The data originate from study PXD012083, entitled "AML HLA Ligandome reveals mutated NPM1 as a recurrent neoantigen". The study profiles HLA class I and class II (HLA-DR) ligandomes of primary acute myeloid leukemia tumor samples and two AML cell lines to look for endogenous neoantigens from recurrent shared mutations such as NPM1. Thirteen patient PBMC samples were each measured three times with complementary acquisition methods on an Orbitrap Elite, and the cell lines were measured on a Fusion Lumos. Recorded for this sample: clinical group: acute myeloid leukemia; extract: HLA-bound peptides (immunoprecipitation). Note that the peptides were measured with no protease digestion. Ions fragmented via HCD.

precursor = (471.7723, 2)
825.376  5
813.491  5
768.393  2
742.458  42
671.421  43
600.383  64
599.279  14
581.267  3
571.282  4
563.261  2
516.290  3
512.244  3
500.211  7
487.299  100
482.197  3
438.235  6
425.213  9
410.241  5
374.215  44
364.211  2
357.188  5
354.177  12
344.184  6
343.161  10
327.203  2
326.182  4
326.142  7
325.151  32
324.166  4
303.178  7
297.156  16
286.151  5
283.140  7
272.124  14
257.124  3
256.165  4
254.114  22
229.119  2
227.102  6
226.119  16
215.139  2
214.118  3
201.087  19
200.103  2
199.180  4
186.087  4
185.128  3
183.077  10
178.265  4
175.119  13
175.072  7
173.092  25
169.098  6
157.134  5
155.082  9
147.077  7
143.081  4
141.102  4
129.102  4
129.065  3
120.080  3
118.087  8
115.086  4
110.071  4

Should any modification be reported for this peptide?
No, none.

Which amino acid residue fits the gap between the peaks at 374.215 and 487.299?
Gap: 113.084 | Match: leucine or isoleucine (L/I) | Residue mass: 113.084

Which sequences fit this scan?
EAAAIIAQR [confident]

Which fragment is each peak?
y1 +R: 175.119
y2 +Q: 303.178
y3 +A: 374.215
y4 +I: 487.299
y5 +I: 600.383
y6 +A: 671.421
y7 +A: 742.458
y8 +A: 813.491
b2 +EA: 201.087
b3 +A: 272.124
b4 +A: 343.161
y2-NH3: 286.151
y3-NH3: 357.188
b2-H2O: 183.077
b3-H2O: 254.114
b4-H2O: 325.151
b5-H2O: 438.235
a2: 173.092
internal-AA-CO: 115.086
internal-AA: 143.081
internal-AI-CO: 157.134
internal-AI: 185.128
internal-AQ: 200.103
internal-AAA: 214.118
internal-AAI: 256.165
internal-AAAI: 327.203

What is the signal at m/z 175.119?
m/z 175.119 is y1: the last residue (R), charge 1+.

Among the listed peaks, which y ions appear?
y1, y2, y3, y4, y5, y6, y7 and y8.

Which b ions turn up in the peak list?
b2, b3 and b4.

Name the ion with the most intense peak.
The m/z 487.299 peak is y4, meaning the last 4 residues (IAQR), charge 1+.